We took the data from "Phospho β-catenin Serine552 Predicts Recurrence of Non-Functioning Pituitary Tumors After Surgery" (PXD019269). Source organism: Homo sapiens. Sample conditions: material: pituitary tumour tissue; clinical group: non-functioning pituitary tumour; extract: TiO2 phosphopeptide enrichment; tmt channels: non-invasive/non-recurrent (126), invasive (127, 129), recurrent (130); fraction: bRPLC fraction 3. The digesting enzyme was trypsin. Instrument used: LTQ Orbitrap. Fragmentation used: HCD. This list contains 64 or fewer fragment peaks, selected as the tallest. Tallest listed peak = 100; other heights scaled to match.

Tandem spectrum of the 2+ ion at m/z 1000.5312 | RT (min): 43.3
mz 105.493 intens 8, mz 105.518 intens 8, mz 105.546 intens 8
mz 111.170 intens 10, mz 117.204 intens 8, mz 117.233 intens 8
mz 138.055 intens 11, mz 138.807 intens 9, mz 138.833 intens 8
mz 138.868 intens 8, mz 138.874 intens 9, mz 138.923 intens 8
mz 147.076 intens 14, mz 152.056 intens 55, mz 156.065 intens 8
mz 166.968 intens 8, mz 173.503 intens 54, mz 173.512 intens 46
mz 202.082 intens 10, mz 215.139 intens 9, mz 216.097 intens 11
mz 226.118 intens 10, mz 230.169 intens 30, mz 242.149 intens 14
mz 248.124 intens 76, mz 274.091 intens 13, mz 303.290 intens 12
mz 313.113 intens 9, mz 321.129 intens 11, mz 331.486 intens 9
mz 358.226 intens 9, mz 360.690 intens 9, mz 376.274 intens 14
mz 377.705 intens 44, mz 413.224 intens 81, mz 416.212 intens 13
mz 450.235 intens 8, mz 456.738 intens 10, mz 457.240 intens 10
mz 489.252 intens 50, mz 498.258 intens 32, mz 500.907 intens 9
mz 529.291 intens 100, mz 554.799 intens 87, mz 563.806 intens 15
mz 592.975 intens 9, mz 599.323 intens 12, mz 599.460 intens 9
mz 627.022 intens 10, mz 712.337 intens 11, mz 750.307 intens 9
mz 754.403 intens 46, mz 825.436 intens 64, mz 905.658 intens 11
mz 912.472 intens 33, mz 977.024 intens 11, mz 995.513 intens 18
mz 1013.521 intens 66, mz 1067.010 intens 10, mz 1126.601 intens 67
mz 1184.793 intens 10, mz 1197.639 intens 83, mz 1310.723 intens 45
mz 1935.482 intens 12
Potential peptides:
1) (tmt)-GAGNPQASTLALQSNITQ (almost certain, 99%)
Chemical formula: C81[13C]4H143N24[15N]O30
Calculated mass: 1999.0537 Da
Error: -2.9 ppm
Bond coverage: 11 of 17
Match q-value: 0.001
Source protein: Treacle protein (TCOF1, Q13428)
Termini: one end was not made by the enzyme
Stretches of unproven order: G1-A2, G3-N4, P5-Q6, Q13-I16
Peak identities: y(1) 147.08, internal SN 202.08, internal TL 215.14, internal QS 216.10, internal PQ 226.12, cleaved tag 230.17, internal LQ 242.15, y(2) 248.12, b(2) 358.23, internal SNIT 416.21, y(4)-H2O 457.24, b(4) 529.29, b(6) 754.40, b(7) 825.44, b(8) 912.47, b(9)-H2O 995.51, b(9) 1013.52, b(10) 1126.60, b(11) 1197.64, b(12) 1310.72